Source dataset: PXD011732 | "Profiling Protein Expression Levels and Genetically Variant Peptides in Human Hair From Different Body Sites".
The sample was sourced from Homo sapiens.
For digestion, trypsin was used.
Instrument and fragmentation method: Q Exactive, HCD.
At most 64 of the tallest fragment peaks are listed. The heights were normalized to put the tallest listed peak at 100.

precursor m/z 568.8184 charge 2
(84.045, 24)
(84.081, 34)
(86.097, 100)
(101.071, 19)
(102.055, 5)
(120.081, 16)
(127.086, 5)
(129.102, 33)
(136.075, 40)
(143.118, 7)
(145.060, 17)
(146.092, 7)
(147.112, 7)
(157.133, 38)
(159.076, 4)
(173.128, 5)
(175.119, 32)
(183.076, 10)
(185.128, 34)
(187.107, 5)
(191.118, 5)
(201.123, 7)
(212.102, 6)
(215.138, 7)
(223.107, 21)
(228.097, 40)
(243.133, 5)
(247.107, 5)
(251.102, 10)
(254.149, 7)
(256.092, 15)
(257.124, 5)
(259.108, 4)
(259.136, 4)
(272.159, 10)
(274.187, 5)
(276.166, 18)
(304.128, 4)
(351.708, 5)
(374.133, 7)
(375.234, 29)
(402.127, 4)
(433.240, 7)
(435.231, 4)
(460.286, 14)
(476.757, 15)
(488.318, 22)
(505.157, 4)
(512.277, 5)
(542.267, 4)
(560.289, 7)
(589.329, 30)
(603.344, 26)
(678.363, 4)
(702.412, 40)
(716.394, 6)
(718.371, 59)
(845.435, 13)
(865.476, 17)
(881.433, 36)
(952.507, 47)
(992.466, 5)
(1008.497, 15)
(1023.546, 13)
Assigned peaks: 86.097 is immonium L/I | 952.507 is y7 | 136.075 is immonium Y | 702.412 is y5 | 157.133 is a2 | 185.128 is b2 | 175.119 is y1 | 589.329 is y4 | 84.045 is immonium E-H2O | 223.107 is int SY-CO | 865.476 is y6 | 476.757 is y7++ | 460.286 is y3 | 845.435 is b7-H2O | 1023.546 is y8 | 272.159 is b3 | 251.102 is int SY | 433.240 is y6++ | 215.138 is int LE-CO | 254.149 is b3-H2O | 512.277 is y8++ | 102.055 is immonium E | 351.708 is y5++ | 243.133 is int LE | 274.187 is y2 | 159.076 is int AS
Assignment: LASYLEK[Carboxymethyl]VR
Confidence in the match: fair
Other possibilities: none
Neutral mass: 1135.622 Da